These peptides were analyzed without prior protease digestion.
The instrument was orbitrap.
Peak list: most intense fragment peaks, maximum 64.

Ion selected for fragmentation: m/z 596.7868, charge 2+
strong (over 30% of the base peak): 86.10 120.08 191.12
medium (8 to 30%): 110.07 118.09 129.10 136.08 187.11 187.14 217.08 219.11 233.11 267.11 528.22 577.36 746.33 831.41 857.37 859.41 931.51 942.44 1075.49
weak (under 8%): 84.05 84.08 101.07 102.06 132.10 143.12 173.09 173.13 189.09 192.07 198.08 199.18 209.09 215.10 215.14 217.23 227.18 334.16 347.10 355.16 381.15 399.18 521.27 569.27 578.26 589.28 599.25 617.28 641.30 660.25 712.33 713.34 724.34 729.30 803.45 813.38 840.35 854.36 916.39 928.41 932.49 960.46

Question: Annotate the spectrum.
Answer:
118.09  y1
233.11  y2
334.16  y3
713.34  y6
219.11  b2
617.28  b5
746.33  b6
859.41  b7
960.46  b8
1075.49  b9
215.10  y2-18
729.30  b6-17
942.44  b8-18
191.12  a2
831.41  a7
187.14  LT-28 internal
189.09  TD-28 internal
215.14  LT internal
217.08  TD internal
267.11  HE internal
381.15  NHE internal
399.18  FNH internal
528.22  FNHE internal
84.05  E-18 immonium
86.10  L/I immonium
102.06  E immonium
110.07  H immonium
120.08  F immonium

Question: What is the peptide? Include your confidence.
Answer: FAFNHELTDV (99%)

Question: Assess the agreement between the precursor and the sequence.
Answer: theoretical_mz=596.7853; error=+2.5 ppm.

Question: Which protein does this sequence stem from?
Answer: Microtubule-actin cross-linking factor 1, isoforms 6/7 (MACF1, O94854), residues 654 to 663.